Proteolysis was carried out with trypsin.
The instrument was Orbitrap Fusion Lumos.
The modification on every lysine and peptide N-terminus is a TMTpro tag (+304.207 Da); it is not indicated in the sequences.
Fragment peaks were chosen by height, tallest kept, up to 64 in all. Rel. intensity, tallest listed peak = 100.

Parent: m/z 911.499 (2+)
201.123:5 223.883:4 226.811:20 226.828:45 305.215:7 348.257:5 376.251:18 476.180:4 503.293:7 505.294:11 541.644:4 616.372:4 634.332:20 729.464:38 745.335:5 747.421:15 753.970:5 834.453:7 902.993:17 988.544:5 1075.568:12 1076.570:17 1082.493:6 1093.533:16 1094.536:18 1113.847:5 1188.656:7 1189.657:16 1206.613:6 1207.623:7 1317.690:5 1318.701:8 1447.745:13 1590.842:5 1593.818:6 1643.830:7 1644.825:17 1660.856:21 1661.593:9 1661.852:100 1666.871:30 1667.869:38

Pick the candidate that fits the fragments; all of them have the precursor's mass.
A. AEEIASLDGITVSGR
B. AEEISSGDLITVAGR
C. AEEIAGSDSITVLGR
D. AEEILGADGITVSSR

AEEISSGDLITVAGR, candidate B. Tally of matched b and y ions: 8 for A, 15 for B, 8 for C and 8 for D.

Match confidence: very strong
Ions assigned: 503.293 (y5) | 616.372 (y6) | 729.464 (y7) | 988.544 (y10) | 1075.568 (y11) | 1188.656 (y12) | 1317.690 (y13) | 376.251 (b1) | 505.294 (b2) | 634.332 (b3) | 747.421 (b4) | 834.453 (b5) | 1093.533 (b8) | 1206.613 (b9) | 1590.842 (b13) | 348.257 (a1) | 902.993 (prec-17^2+) | 305.215 (tag ion) | 1094.536 (b8 iso1) | 1207.623 (b9 iso1)